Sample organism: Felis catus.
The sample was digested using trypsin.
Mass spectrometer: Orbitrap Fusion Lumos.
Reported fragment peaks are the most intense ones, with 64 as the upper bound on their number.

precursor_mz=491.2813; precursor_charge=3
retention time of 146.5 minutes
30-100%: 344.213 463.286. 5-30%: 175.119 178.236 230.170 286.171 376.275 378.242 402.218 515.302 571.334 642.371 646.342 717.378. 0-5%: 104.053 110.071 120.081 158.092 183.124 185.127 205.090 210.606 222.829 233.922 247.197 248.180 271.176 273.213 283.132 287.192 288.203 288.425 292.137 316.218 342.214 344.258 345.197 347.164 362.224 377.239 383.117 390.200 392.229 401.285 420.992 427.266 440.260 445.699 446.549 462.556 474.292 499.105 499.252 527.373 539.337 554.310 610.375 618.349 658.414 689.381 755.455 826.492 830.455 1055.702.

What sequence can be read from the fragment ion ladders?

Given a precursor m/z of 491.2813 and a charge of 3+, the neutral mass equals 1470.822 Da.

Take water plus a proton (19.018) as the start and read the y series from the C-terminus:
y1 175.119: +156.101 = R
y2 288.203: +113.084 = L/I
y4 571.334: +283.131 = possibly P + W (order not shown)
y5 642.371: +71.037 = A
y6 755.455: +113.084 = L/I
y7 826.492: +71.037 = A
Beyond the last y ion, up to the whole peptide (MH+): 645.34 = a gap, not read here

b ions read from the N-terminal end; the starting point is a proton (1.007):
b1 287.192: +286.185 = G with the terminal +229.16
b2 402.218: +115.026 = D
b3 515.302: +113.084 = L/I
b4 646.342: +131.040 = M
b5 717.378: +71.036 = A

Sequence with mass gaps: [+229.1629]-GDLMALA(283.131 Da)LR. Read L as L or I.

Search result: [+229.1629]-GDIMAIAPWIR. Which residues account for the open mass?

The gap of 283.131 is PW, calculated 283.132.
Peptide mass: 1470.822 Da (calculated).

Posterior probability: 99%
Interpreted peaks: 717.378 (b5) | 646.342 (b4) | 571.334 (y4) | 230.170 (intact tag) | 515.302 (b3) | 402.218 (b2) | 642.371 (y5) | 286.171 (y4^2) | 175.119 (y1) | 755.455 (y6) | 689.381 (a5) | 104.053 (imm. M) | 287.192 (b1) | 826.492 (y7) | 618.349 (a4) | 288.203 (y2) | 271.176 (y2-NH3) | 554.310 (y4-NH3) | 158.092 (y1-NH3)